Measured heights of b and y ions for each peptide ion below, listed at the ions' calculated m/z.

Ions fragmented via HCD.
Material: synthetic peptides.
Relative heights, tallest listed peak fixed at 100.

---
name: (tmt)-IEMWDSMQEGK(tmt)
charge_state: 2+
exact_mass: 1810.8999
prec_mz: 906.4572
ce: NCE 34
m_z: [343.254, 376.276, 433.297, 472.297, 562.340, 603.337, 690.398, 789.417, 821.439, 904.444, 908.471, 991.476, 1023.498, 1122.516, 1209.577, 1250.575, 1340.618, 1469.660]
h: [60, 54, 63, 78, 37, 77, 19, 12, 18, 100, 78, 16, 21, 16, 29, 17, 14, 17]
ion: ["b_1", "y_1", "y_2", "b_2", "y_3", "b_3", "y_4", "b_4", "y_5", "b_5", "y_6", "b_6", "y_7", "b_7", "y_8", "b_8", "y_9", "y_10"]

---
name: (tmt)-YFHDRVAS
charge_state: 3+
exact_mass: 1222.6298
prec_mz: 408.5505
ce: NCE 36
m_z: [106.050, 177.087, 339.184, 342.675, 393.234, 396.698, 432.257, 474.748, 540.302, 547.283, 684.342, 792.388, 831.411]
h: [11, 3, 3, 10, 100, 9, 18, 18, 47, 54, 18, 10, 5]
ion: ["y_1", "y_2", "b_3^2", "y_6^2", "b_1", "b_4^2", "y_4", "b_5^2", "b_2", "y_5", "y_6", "b_4", "y_7"]

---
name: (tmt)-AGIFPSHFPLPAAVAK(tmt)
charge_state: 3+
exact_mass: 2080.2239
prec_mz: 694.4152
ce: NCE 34
m_z: [120.081, 301.207, 376.276, 393.258, 447.313, 449.800, 470.266, 471.313, 498.326, 543.800, 546.381, 571.860, 592.327, 617.418, 618.381, 640.390, 648.869, 688.456, 715.434, 732.914, 768.432, 785.508, 802.466, 898.592, 939.525, 995.645, 1086.593, 1142.714, 1296.730]
h: [7, 2, 19, 42, 33, 3, 100, 8, 4, 65, 18, 6, 13, 17, 28, 1, 21, 9, 1, 3, 2, 71, 30, 5, 12, 35, 8, 2, 1]
ion: ["Imm-F", "b_1", "y_1", "y_6^2", "y_2", "y_7^2", "b_7^2", "b_3", "y_8^2", "b_8^2", "y_3", "y_9^2", "b_9^2", "y_4", "b_4", "y_10^2", "b_10^2", "y_5", "b_5", "b_12^2", "b_13^2", "y_6", "b_6", "y_7", "b_7", "y_8", "b_8", "y_9", "b_10"]

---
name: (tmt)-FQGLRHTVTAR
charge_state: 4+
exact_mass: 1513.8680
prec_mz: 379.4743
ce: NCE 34
m_z: [174.106, 175.119, 246.156, 274.164, 323.526, 342.693, 347.204, 357.208, 377.239, 416.256, 420.744, 446.272, 477.286, 484.785, 505.297, 505.796, 535.309, 547.320, 562.319, 569.826, 675.403, 684.379, 831.504]
h: [1, 33, 18, 1, 11, 2, 100, 3, 18, 48, 4, 19, 4, 33, 7, 15, 6, 6, 7, 2, 4, 2, 4]
ion: ["y_3^2", "y_1", "y_2", "y_5^2", "b_6^3", "y_6^2", "y_3", "b_7^3", "b_1", "b_5^2", "y_7^2", "y_4", "y_8^2", "b_6^2", "b_2", "y_9^2", "b_7^2", "y_5", "b_3", "y_10^2", "b_4", "y_6", "b_5"]

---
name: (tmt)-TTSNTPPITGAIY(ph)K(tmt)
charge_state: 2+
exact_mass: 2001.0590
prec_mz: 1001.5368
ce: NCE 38
m_z: [331.218, 376.276, 432.266, 519.298, 586.320, 619.305, 633.341, 634.846, 732.389, 734.388, 742.392, 803.427, 831.441, 836.431, 860.448, 928.494, 1041.578, 1074.580, 1142.625, 1171.633, 1199.647, 1268.685, 1270.684, 1369.733, 1383.768, 1483.776, 1570.808, 1671.856]
h: [37, 45, 24, 24, 4, 44, 74, 28, 24, 100, 1, 16, 5, 1, 33, 2, 10, 9, 7, 23, 4, 47, 8, 4, 5, 1, 2, 1]
ion: ["b_1", "y_1", "b_2", "b_3", "y_8^2", "y_2", "b_4", "y_9^2", "y_3", "b_5", "y_11^2", "y_4", "b_6", "y_13^2", "y_5", "b_7", "b_8", "y_7", "b_9", "y_8", "b_10", "y_9", "b_11", "y_10", "b_12", "y_11", "y_12", "y_13"]

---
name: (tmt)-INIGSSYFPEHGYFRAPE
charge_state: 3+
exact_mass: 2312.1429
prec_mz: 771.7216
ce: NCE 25
m_z: [148.060, 245.113, 316.150, 343.254, 457.297, 472.251, 488.735, 553.257, 570.381, 601.783, 619.320, 627.403, 675.317, 714.435, 737.880, 756.849, 766.391, 782.383, 801.467, 839.405, 843.881, 847.922, 872.392, 921.457, 964.530, 976.464, 985.955, 999.507, 1035.026, 1105.506, 1111.599, 1202.559, 1337.694, 1349.627]
h: [1, 14, 3, 5, 2, 4, 42, 2, 3, 100, 8, 4, 27, 5, 29, 3, 38, 10, 19, 39, 1, 6, 2, 3, 31, 11, 2, 3, 6, 6, 33, 26, 6, 2]
ion: ["y_1", "y_2", "y_3", "b_1", "b_2", "y_4", "y_8^2", "y_9^2", "b_3", "y_10^2", "y_5", "b_4", "y_11^2", "b_5", "b_11^2", "y_12^2", "b_12^2", "y_6", "b_6", "y_7", "y_14^2", "b_13^2", "y_15^2", "b_14^2", "b_7", "y_8", "y_17^2", "b_15^2", "b_16^2", "y_9", "b_8", "y_10", "b_10", "y_11"]

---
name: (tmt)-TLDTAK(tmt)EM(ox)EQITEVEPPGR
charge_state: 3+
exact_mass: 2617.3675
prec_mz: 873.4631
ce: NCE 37
m_z: [175.119, 329.193, 331.218, 426.246, 444.302, 544.839, 555.289, 559.329, 563.299, 609.361, 654.357, 660.377, 731.414, 747.400, 783.400, 811.429, 884.447, 918.495, 983.016, 997.531, 1030.530, 1097.072, 1125.590, 1254.632]
h: [10, 5, 12, 100, 5, 8, 7, 24, 1, 13, 7, 2, 6, 2, 4, 7, 12, 2, 6, 4, 2, 4, 5, 4]
ion: ["y_1", "y_3", "b_1", "y_4", "b_2", "b_6^2", "y_5", "b_3", "y_10^2", "b_7^2", "y_6", "b_4", "b_5", "b_9^2", "y_7", "b_10^2", "y_8", "b_12^2", "b_13^2", "y_9", "y_16^2", "b_15^2", "y_10", "y_11"]

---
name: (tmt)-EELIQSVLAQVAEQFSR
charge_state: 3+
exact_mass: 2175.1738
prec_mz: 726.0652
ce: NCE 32
m_z: [175.119, 262.151, 359.213, 409.219, 488.255, 537.278, 601.339, 666.321, 714.424, 737.358, 836.426, 842.482, 929.514, 964.485, 1028.583, 1035.522, 1141.667, 1148.606, 1212.704, 1334.706, 1340.762]
h: [16, 15, 3, 14, 5, 22, 47, 32, 71, 100, 59, 28, 43, 59, 36, 65, 22, 35, 14, 6, 3]
ion: ["y_1", "y_2", "b_1", "y_3", "b_2", "y_4", "b_3", "y_5", "b_4", "y_6", "y_7", "b_5", "b_6", "y_8", "b_7", "y_9", "b_8", "y_10", "b_9", "y_12", "b_10"]

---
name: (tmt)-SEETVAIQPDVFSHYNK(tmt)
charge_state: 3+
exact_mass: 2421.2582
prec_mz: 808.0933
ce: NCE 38
m_z: [317.202, 376.276, 395.724, 439.240, 446.245, 490.319, 512.774, 562.309, 575.287, 619.822, 653.382, 668.348, 676.335, 775.404, 790.441, 846.441, 877.473, 959.525, 1024.541, 1087.583, 1123.610, 1238.637, 1299.663, 1335.689]
h: [5, 24, 20, 9, 9, 52, 6, 6, 17, 1, 65, 9, 51, 54, 21, 100, 21, 32, 10, 17, 3, 1, 3, 12]
ion: ["b_1", "y_1", "y_4^2", "y_5^2", "b_2", "y_2", "y_6^2", "y_7^2", "b_3", "y_8^2", "y_3", "y_9^2", "b_4", "b_5", "y_4", "b_6", "y_5", "b_7", "y_6", "b_8", "y_7", "y_8", "b_10", "y_9"]

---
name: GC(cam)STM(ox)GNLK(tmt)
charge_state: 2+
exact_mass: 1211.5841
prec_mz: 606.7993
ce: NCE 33
m_z: [218.059, 305.091, 376.276, 404.233, 406.139, 454.757, 489.360, 498.273, 553.174, 578.289, 603.403, 660.424, 807.460, 908.507, 995.539]
h: [26, 7, 92, 17, 3, 14, 52, 16, 2, 2, 28, 100, 30, 9, 12]
ion: ["b_2", "b_3", "y_1", "y_5^2", "b_4", "y_6^2", "y_2", "y_7^2", "b_5", "y_8^2", "y_3", "y_4", "y_5", "y_6", "y_7"]